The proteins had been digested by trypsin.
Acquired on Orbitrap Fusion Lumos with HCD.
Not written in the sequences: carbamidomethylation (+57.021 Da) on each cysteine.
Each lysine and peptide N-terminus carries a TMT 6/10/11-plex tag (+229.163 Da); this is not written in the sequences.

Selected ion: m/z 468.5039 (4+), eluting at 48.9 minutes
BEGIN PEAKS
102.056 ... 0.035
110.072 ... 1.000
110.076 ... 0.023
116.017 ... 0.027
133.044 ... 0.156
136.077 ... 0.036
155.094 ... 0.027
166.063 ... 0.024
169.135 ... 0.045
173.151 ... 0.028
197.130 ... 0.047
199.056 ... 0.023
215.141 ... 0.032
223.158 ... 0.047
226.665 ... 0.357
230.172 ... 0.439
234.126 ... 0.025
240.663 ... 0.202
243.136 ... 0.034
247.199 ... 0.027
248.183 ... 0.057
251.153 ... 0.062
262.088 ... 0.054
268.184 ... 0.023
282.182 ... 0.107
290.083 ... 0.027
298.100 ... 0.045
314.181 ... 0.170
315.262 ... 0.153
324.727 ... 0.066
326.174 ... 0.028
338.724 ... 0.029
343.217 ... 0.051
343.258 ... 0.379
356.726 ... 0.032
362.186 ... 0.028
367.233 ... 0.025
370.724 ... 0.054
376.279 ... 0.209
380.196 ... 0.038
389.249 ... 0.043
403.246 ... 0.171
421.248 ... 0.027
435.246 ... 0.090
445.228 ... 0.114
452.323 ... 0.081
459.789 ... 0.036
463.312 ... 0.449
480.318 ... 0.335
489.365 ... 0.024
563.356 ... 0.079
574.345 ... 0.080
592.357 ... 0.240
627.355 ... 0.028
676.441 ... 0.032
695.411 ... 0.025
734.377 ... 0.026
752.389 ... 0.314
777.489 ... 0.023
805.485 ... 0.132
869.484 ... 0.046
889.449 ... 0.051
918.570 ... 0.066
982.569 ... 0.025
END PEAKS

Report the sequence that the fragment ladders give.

In neutral form, the 4+ precursor at m/z 468.5039 has a mass of 1869.986 Da.

Start at 19.018 (water plus a proton) and follow the y series from the C-terminus:
y1 376.279: +357.261 = K(+229.16)
y2 463.312: +87.033 = S
y3 592.357: +129.045 = E
y4 752.389: +160.032 = C(+57.02)
y5 889.449: +137.060 = H
Taking the last y ion from MH+ leaves 981.54 = residues not identified by this step

b ions, from the N-terminus, starting at a proton (1.007):
b1 343.258: +342.251 = L/I with the terminal +229.16
b2 480.318: +137.060 = H
b3 627.355: +147.037 = M(+15.99)
b5 869.484: +242.129 = perhaps E + L/I (order unknown)
b6 982.569: +113.085 = L/I

That gives LHM(ox)<gap 242.129>LHCESK; these steps do not settle the rest. L = Leu or Ile.

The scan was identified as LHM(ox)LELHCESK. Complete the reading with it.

- LE: calculated 242.127, observed 242.129
Its calculated mass is 1869.985 Da, and the precursor gives 1869.986.

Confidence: confident
Assigned peaks: y1 at 376.279, y2 at 463.312, y3 at 592.357, y4 at 752.389, y5 at 889.449, y5^2+ at 445.228, b1 at 343.258, b2 at 480.318, b2^2+ at 240.663, b3 at 627.355, b3^2+ at 314.181, b4^2+ at 370.724, b5 at 869.484, b5^2+ at 435.246, b6 at 982.569, y2-H2O^2+ at 223.158, y3-H2O at 574.345, y4-H2O at 734.377, b3-CH4SO at 563.356, b4-CH4SO at 676.441, b5-CH4SO at 805.485, b6-CH4SO at 918.570, a1 at 315.262, a2 at 452.323, internal LE-CO at 215.141, internal LE at 243.136, internal LH at 251.153, internal CE-CO at 262.088, internal CE at 290.083, internal HC at 298.100, internal ELH-H2O at 362.186, internal ELH at 380.196, immonium E at 102.056, immonium H at 110.072, immonium C(cam) at 133.044, intact tag at 230.172